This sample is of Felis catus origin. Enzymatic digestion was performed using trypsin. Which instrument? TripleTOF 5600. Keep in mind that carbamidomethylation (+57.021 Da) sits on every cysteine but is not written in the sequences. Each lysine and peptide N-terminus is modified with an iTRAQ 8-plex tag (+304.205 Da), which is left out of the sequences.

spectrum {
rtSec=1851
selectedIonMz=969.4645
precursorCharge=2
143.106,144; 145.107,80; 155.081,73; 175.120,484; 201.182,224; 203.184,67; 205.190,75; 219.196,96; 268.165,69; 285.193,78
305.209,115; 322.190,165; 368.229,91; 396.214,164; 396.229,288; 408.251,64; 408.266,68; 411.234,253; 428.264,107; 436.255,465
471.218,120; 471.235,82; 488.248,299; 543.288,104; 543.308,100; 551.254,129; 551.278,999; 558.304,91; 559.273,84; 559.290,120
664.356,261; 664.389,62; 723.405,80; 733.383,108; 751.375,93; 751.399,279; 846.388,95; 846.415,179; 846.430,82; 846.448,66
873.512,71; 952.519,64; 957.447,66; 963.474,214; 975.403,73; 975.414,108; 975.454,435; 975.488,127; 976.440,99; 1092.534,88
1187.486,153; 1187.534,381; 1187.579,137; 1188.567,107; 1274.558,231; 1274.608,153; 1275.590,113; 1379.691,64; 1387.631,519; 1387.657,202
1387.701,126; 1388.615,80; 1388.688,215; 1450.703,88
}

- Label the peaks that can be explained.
  y1+ at 175.120 | int. VAP at 268.165 | a1+ at 408.251 | b1+ at 436.255 | y4-NH3+ at 471.218 | y4+ at 488.248 | b2+ at 551.278 | y5+ at 559.290 | b3+ at 664.356 | a4+ at 723.405 | b4-H2O+ at 733.383 | b4+ at 751.399 | y8+ at 846.415 | y9-H2O+ at 957.447 | b6+ at 963.474 | y9+ at 975.454 | b7+ at 1092.534 | y11+ at 1187.534 | y12+ at 1274.558 | y13+ at 1387.657 | b11+ at 1450.703

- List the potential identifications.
  MDLSPDEGMVAPTDR (99%)

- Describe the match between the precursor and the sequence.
  m/z (calc) = 969.4661; error = -1.7 ppm.

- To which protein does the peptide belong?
  Microtubule-associated protein (MAP4, A0ABI8AQJ9), residues 365 to 379.

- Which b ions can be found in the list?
  b1, b2, b3, b4, b6, b7 and b11.

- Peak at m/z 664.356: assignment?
  Ion b3+ is the peak at m/z 664.356: the first 3 residues (MDL), charge 1+.